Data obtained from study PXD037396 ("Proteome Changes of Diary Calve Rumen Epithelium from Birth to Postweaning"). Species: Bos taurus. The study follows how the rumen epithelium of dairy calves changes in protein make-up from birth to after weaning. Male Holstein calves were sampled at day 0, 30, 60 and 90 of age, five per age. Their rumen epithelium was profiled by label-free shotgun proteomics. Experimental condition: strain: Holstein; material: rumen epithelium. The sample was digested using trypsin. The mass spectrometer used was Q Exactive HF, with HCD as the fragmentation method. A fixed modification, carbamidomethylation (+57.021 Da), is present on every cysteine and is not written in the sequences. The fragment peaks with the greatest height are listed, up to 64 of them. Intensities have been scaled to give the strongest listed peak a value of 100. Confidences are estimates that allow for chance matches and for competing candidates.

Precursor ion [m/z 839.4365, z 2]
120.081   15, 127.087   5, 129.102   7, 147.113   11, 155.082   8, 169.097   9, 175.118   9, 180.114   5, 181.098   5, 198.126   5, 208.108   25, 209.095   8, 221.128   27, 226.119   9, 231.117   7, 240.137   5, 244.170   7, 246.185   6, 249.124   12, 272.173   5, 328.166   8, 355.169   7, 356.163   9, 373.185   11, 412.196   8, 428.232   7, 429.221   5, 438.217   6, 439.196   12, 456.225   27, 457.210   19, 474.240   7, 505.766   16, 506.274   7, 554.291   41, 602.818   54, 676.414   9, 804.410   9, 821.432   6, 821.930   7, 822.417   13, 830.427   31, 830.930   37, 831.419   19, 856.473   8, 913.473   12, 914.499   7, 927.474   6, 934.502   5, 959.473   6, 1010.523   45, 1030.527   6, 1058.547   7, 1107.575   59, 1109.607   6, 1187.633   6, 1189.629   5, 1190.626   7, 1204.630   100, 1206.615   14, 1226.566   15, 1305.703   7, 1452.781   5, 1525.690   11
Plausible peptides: {"QPFTPPPGPEQQQVK": 0.99}
PTMs: none
Calculated mass: 1676.8522 Da
Intensity explained: 69%
Backbone bonds with an ion: 9 of 14
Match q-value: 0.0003
Protein match: Uncharacterized protein (LOC783113, A0A3Q1LK53)
Location: 8-22
Observed mass: 1676.858 Da
Residues whose order the peaks leave open: Q1-P2, P9-Q13
Peak identities:
  147.113 y1
  246.185 y2
  913.473 y8
  1010.523 y9
  505.766 y9 2+
  1107.575 y10
  554.291 y10 2+
  1204.630 y11
  602.818 y11 2+
  226.119 b2
  373.185 b3
  474.240 b4
  822.417 b8
  129.102 y1-H2O
  208.108 b2-H2O
  209.095 b2-NH3
  356.163 b3-NH3
  456.225 b4-H2O
  457.210 b4-NH3
  804.410 b8-H2O
  198.126 a2
  830.427 precursor-H2O 2+
  830.930 precursor-NH3 2+
  127.087 int(PG-CO)
  155.082 int(PG)
  221.128 int(FT-CO)
  249.124 int(FT)
  120.081 imm. F